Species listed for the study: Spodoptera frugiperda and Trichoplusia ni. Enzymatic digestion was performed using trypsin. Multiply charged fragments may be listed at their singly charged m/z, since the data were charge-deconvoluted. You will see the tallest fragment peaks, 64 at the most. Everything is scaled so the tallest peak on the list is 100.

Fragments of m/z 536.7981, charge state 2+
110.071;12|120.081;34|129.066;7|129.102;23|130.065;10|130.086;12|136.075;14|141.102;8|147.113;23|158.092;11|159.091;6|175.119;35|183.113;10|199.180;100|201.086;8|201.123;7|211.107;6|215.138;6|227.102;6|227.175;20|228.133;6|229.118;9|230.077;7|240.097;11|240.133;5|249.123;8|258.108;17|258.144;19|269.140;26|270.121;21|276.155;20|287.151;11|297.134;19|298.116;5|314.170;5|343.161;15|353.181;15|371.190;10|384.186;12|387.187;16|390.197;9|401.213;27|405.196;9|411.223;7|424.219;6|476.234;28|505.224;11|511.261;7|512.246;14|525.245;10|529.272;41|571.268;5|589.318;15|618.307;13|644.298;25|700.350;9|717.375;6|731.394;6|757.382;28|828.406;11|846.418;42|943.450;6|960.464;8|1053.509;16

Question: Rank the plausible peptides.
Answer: LIEQIAEEK - 0.99

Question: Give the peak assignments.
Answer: 199.180 a2; 846.418 y7; 476.234 y4; 147.113 y1; 129.102 y1-H2O; 276.155 y2; 227.175 b2; 258.144 y2-H2O; 387.187 y3-H2O; 589.318 y5; 353.181 internal IEQ-H2O; 130.086 y1-NH3; 828.406 y7-H2O; 371.190 internal IEQ; 405.196 y3; 700.350 y6-NH3; 717.375 y6; 314.170 internal IAE

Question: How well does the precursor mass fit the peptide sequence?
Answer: +0.4 ppm, based on a calculated m/z of 536.7979.

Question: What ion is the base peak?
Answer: m/z 199.180 represents a2, namely the first 2 residues (LI), charge 1+, minus CO.

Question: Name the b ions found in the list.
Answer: b2.

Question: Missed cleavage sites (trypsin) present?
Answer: Missed cleavages: none.